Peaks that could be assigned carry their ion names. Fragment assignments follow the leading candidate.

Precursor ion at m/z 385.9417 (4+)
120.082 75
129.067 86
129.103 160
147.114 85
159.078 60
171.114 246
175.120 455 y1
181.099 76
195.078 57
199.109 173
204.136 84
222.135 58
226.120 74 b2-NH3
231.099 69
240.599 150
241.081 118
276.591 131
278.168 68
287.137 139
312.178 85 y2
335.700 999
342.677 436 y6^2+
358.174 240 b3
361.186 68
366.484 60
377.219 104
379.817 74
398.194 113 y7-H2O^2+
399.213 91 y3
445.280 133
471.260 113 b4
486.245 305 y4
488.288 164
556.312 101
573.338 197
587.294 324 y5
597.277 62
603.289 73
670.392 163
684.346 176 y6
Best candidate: KNDLQEEPTSSHR
Match confidence: probable
Formula: C62H101N21O25 | Explained intensity: 37% | Protein: Leucine-rich PPR motif-containing protein, mitochondrial (LRPPRC, A0AAA9SR44) | Protein positions: 66-78 | Precursor neutral mass: 1539.738 Da

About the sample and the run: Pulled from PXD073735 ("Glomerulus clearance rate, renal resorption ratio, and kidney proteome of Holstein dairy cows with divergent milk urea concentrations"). Organism(s): Bos taurus. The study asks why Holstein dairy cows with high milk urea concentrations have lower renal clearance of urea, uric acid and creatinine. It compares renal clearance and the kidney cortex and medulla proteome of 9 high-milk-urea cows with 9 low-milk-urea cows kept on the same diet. The sample: strain: German Holstein; material: kidney cortex and medulla; medium: total mixed ration, 15% crude protein. The protease used was trypsin. Data acquired on Q Exactive HF.